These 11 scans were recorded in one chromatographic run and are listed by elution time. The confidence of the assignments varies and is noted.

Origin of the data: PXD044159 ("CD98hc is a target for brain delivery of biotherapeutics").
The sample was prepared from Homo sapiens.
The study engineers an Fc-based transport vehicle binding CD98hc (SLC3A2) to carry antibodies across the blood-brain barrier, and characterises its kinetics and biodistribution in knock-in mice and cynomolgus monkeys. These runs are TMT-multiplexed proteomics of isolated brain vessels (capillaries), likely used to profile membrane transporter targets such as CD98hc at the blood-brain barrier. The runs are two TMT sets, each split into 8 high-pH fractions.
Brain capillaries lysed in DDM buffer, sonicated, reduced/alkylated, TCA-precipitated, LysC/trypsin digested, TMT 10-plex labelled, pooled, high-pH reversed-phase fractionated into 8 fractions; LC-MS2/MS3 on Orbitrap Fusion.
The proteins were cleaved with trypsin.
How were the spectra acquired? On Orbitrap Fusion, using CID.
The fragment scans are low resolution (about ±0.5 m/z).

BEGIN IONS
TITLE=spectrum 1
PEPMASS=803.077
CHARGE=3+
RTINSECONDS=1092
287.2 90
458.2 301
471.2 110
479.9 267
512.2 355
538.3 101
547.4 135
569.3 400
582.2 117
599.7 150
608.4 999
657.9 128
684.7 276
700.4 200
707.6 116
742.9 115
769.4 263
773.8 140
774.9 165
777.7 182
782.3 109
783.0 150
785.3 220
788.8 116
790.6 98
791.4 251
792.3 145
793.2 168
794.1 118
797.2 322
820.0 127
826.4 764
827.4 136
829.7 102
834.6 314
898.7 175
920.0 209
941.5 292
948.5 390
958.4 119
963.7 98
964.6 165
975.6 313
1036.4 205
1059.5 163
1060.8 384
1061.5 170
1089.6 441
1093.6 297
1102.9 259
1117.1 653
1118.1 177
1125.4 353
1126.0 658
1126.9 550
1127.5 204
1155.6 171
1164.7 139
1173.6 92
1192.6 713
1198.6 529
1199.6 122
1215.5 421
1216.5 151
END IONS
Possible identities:
1) (tmt)-GPQGP(ox)SGPP(ox)GVP(ox)GSP(ox)GSSRP(ox)GLR (0.70)
Assignments:
- 287.2: b1
- 458.2: y4
- 479.9: y9^2
- 512.2: b3
- 569.3: b4
- 608.4: y12^2
- 657.9: y13^2
- 742.9: y15^2
- 769.4: b6
- 791.4: y16^2
- 797.2: p-H2O^3
- 820.0: y17^2
- 826.4: b7
- 920.0: y19^2
- 941.5: y9-NH3
- 948.5: y20^2
- 958.4: y9
- 975.6: b19^2
- 1036.4: b9
- 1061.5: y22^2
- 1093.6: b10
- 1117.1: b22^2
- 1192.6: b11
- 1215.5: y12
- 1216.5: y12 iso1

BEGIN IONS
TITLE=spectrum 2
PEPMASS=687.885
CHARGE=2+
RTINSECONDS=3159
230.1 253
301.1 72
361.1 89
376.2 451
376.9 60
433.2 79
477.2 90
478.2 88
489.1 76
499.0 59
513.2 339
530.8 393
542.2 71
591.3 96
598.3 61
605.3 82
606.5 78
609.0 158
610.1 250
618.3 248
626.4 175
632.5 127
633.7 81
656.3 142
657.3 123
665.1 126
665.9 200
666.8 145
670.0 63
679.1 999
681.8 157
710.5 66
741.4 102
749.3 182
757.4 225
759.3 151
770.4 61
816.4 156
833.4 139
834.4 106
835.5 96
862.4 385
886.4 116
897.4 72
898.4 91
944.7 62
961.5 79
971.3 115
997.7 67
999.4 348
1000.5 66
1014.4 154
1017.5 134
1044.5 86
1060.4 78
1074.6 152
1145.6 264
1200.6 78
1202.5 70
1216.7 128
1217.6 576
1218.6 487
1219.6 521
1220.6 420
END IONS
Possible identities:
1) (tmt)-MQEMLHK(tmt) (0.99)
Assignments:
- 361.1: b1
- 376.2: y1
- 489.1: b2
- 513.2: y2
- 618.3: b3
- 626.4: y3
- 679.1: p-H2O^2
- 749.3: b4
- 757.4: y4
- 862.4: b5
- 886.4: y5
- 999.4: b6
- 1000.5: b6 iso1
- 1014.4: y6

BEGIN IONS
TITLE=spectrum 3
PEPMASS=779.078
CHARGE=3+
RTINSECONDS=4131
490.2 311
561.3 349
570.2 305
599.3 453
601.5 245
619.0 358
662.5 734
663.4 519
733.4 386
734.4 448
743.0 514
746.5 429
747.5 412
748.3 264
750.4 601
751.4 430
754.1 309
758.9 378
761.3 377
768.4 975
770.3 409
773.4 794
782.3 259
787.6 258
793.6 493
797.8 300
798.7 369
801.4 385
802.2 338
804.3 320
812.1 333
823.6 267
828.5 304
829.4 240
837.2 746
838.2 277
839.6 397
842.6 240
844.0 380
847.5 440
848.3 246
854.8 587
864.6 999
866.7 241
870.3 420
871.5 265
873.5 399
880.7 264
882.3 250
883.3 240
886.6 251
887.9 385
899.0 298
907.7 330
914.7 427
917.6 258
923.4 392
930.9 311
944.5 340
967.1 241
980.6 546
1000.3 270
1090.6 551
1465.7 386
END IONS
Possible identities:
1) (tmt)-FTGSQPFGQ(deam)GVEHATANK(tmt) (0.40)
2) (tmt)-FTGSQ(deam)PFGQGVEHATANK(tmt) (0.05)
The site of the modification is ambiguous.
Assignments (first sequence):
- 490.2: y2
- 561.3: y3
- 662.5: y4
- 733.4: y5 or b12^2
- 750.4: b5
- 773.4: p-H2O^3
- 793.6: y13^2
- 847.5: b6
- 887.9: b15^2
- 923.4: b16^2
- 1465.7: b12

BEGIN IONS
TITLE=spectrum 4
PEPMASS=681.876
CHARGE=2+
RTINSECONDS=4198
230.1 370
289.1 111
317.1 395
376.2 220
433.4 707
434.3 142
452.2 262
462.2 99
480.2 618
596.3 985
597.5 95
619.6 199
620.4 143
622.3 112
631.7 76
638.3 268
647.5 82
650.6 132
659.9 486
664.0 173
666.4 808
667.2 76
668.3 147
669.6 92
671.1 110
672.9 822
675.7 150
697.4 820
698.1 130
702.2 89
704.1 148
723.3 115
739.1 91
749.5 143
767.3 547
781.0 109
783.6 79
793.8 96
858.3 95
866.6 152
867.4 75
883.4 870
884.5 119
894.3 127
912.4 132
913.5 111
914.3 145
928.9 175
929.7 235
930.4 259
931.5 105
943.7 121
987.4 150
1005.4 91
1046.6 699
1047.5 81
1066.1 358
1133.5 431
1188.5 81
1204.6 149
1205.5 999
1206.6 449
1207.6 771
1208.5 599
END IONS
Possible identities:
1) (tmt)-SYWTYGK(tmt) (0.99)
Assignments:
- 289.1: a1
- 317.1: b1
- 376.2: y1
- 433.4: y2
- 434.3: y2 iso1
- 452.2: a2
- 462.2: b2-H2O
- 480.2: b2
- 596.3: y3
- 597.5: y3 iso1
- 638.3: a3
- 666.4: b3
- 667.2: b3 iso1
- 672.9: p-H2O^2
- 697.4: y4
- 767.3: b4
- 883.4: y5
- 884.5: y5 iso1
- 912.4: b5-H2O
- 930.4: b5
- 931.5: b5 iso1
- 987.4: b6
- 1046.6: y6
- 1047.5: y6 iso1

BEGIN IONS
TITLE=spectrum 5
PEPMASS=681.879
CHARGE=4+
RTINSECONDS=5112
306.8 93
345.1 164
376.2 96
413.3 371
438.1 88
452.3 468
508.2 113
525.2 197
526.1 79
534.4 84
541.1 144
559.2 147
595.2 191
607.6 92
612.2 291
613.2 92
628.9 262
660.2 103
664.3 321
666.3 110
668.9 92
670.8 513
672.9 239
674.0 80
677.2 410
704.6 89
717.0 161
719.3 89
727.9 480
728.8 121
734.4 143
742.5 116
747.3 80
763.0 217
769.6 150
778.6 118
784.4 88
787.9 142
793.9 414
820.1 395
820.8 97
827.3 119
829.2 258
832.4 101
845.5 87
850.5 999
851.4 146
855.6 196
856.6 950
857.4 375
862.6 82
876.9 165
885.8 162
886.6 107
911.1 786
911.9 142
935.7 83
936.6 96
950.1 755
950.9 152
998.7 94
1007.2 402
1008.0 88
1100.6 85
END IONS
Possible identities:
1) (tmt)-DTLTSRPAQGVVTTLENVSPPRR with an M+1 precursor (0.90)
Assignments:
- 306.8: y5^2
- 345.1: b1
- 413.3: y7^2
- 452.3: b6^2
- 508.2: y4-NH3
- 525.2: y4
- 526.1: y4 iso1
- 534.4: y9^2
- 559.2: b3
- 595.2: y5-NH3
- 612.2: y5
- 613.2: y5 iso1
- 628.9: b10^2
- 660.2: b4
- 677.2: p-H2O^4
- 727.9: b12^2
- 734.4: y13^2
- 747.3: b5
- 763.0: y14^2
- 778.6: b13^2
- 793.9: y22^3
- 820.1: b14-H2O^2
- 829.2: b14^2
- 850.5: b22^3
- 862.6: y16^2
- 885.8: b15^2
- 911.1: y17^2
- 950.1: b16^2
- 1007.2: b17^2

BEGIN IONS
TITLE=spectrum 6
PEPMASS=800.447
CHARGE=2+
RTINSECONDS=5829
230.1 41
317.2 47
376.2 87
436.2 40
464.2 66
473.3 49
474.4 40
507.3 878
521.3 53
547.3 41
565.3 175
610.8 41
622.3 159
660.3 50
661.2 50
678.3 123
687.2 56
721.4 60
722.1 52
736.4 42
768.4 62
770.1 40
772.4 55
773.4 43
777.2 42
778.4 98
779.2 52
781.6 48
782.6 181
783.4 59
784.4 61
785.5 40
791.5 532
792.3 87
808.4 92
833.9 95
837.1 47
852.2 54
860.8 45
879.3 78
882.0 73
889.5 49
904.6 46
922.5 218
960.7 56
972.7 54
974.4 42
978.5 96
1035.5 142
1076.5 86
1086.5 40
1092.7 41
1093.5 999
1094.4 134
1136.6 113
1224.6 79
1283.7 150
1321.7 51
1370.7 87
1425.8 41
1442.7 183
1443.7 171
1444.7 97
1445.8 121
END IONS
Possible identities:
1) (tmt)-SFTINSVDMK(tmt) (0.99)
Assignments:
- 317.2: b1
- 376.2: y1
- 436.2: a2
- 464.2: b2
- 507.3: y2
- 547.3: b3-H2O
- 565.3: b3
- 622.3: y3
- 660.3: b4-H2O
- 678.3: b4
- 721.4: y4
- 791.5: p-H2O^2
- 808.4: y5
- 879.3: b6
- 922.5: y6
- 978.5: b7
- 1035.5: y7
- 1076.5: b8-NH3
- 1093.5: b8
- 1094.4: b8 iso1
- 1136.6: y8
- 1224.6: b9
- 1283.7: y9

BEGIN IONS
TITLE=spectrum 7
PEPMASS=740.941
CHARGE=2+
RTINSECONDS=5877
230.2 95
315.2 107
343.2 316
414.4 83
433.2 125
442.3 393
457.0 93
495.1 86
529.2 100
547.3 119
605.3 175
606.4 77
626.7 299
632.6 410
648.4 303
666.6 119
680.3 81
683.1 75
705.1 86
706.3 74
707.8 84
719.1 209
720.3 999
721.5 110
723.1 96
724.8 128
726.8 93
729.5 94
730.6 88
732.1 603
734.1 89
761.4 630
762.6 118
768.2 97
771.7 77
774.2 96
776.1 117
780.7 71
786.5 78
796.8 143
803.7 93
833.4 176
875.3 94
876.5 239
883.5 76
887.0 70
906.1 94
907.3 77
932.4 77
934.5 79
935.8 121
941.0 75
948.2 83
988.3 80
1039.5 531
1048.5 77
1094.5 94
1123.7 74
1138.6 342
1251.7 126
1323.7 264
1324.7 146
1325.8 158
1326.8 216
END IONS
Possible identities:
1) (tmt)-LVYDITNGK(tmt) (0.99)
Assignments:
- 315.2: a1
- 343.2: b1
- 414.4: a2
- 433.2: y2
- 442.3: b2
- 529.2: y3-H2O
- 547.3: y3
- 605.3: b3
- 606.4: b3 iso1
- 648.4: y4
- 720.3: b4
- 732.1: p-H2O^2
- 761.4: y5
- 762.6: y5 iso1
- 833.4: b5
- 876.5: y6
- 934.5: b6
- 1039.5: y7
- 1048.5: b7
- 1138.6: y8

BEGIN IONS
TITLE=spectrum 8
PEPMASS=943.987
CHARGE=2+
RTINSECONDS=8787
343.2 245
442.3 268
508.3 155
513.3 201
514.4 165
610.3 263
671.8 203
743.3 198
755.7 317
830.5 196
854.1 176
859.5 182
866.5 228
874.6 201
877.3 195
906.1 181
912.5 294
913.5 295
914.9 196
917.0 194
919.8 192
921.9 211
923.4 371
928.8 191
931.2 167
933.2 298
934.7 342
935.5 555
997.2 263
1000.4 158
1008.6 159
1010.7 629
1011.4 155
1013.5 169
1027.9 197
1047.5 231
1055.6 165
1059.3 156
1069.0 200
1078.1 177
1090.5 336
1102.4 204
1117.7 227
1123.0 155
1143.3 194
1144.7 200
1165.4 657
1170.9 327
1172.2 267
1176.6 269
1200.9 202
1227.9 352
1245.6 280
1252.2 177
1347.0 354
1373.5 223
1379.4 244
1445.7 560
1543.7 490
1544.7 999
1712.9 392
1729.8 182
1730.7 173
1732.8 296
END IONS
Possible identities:
1) (tmt)-IVAETMNN(deam)YLFGER (0.35)
2) (tmt)-IVAETMN(deam)NYLFGER (0.20)
The site of the modification is ambiguous.
Assignments (first sequence):
- 343.2: b1
- 442.3: b2
- 508.3: y4
- 513.3: b3
- 874.6: b6
- 934.7: p-H2O^2
- 1013.5: y8
- 1245.6: y10
- 1445.7: y12
- 1544.7: y13
- 1712.9: b13

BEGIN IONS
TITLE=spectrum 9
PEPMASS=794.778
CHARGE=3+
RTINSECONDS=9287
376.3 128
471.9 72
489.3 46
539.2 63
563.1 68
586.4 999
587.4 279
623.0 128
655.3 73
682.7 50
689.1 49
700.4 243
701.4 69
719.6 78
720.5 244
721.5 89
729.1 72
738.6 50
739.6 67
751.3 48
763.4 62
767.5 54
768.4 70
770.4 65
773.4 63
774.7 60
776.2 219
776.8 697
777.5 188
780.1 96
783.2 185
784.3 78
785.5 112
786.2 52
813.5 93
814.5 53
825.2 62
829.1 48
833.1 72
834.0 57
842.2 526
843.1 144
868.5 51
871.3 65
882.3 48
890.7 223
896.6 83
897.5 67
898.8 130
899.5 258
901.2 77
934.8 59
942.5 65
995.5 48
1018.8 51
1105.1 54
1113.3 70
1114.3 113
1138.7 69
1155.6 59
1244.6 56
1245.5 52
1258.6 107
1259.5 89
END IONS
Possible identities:
1) FPTLTNINENNPTLLNPIK(tmt) (0.90)
Assignments:
- 376.3: y1
- 489.3: y2
- 586.4: y3
- 587.4: y3 iso1
- 700.4: y4
- 701.4: y4 iso1
- 770.4: b7-NH3
- 776.8: b14-H2O^2
- 785.5: b14^2
- 813.5: y5
- 814.5: y5 iso1
- 842.2: b15^2
- 898.8: b16^2
- 1258.6: b11
- 1259.5: b11 iso1

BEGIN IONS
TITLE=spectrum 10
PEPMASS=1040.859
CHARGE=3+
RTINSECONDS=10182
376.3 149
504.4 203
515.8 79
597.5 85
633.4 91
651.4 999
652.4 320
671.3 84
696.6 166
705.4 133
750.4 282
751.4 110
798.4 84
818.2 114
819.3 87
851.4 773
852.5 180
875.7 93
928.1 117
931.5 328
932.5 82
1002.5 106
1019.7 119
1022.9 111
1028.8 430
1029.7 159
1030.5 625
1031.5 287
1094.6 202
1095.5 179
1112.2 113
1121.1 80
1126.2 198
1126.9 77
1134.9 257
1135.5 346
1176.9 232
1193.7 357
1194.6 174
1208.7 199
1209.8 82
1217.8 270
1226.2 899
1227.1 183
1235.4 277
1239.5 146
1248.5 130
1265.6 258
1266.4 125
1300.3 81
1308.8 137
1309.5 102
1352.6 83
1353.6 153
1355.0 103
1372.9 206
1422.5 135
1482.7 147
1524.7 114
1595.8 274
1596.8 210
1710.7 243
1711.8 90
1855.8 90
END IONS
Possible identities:
1) (tmt)-ANQQFLVYC(cam)EIDGSGNGWTVFQK(tmt) with an M+1 precursor (0.90)
Assignments:
- 376.3: y1
- 504.4: y2
- 515.8: b7^2
- 597.5: b8^2
- 633.4: y3-H2O or y9^2
- 651.4: y3
- 652.4: y3 iso1
- 671.3: b4
- 696.6: y11-H2O^2
- 705.4: y11^2
- 750.4: y4
- 751.4: y4 iso1
- 798.4: b11^2
- 851.4: y5
- 852.5: y5 iso1
- 928.1: b14^2
- 931.5: b6
- 932.5: b6 iso1
- 1030.5: b7
- 1031.5: b7 iso1
- 1094.6: y7
- 1126.2: b18-H2O^2
- 1126.9: b18-NH3^2
- 1135.5: b18^2
- 1193.7: b8
- 1194.6: b8 iso1
- 1208.7: y8
- 1209.8: y8 iso1
- 1226.2: b20-H2O^2
- 1235.4: b20^2
- 1248.5: y9-NH3
- 1265.6: y9
- 1266.4: y9 iso1
- 1308.8: b21^2
- 1352.6: y10
- 1353.6: b9
- 1372.9: b22^2
- 1482.7: b10
- 1524.7: y12
- 1595.8: b11
- 1596.8: b11 iso1
- 1710.7: b12
- 1711.8: b12 iso1

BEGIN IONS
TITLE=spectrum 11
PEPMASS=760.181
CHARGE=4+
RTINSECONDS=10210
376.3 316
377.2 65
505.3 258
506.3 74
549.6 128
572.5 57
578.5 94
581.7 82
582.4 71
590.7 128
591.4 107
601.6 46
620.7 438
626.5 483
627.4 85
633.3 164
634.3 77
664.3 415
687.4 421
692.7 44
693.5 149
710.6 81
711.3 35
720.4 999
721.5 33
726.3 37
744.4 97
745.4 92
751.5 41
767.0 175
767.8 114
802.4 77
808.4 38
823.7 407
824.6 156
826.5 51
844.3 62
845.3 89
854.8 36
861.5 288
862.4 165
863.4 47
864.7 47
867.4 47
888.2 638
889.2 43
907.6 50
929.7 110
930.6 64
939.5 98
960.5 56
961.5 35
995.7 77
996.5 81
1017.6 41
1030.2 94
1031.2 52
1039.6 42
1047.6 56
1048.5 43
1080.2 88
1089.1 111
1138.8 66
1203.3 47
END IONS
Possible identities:
1) (tmt)-AVDHINSTIAPALISSGLSVVEQEK(tmt) with an M+1 precursor (0.80)
Assignments:
- 376.3: y1
- 377.2: y1 iso1
- 505.3: y2
- 506.3: y2 iso1
- 590.7: b9^2
- 626.5: b10^2
- 633.3: y3
- 710.6: b12^2
- 767.0: b13^2
- 823.7: b14^2
- 845.3: y14^2
- 861.5: y5
- 862.4: y5 iso1
- 939.5: b17^2
- 960.5: y6
- 961.5: y6 iso1
- 995.7: b18^2
- 1030.2: b19-H2O^2
- 1047.6: y7
- 1048.5: y7 iso1
- 1089.1: b20^2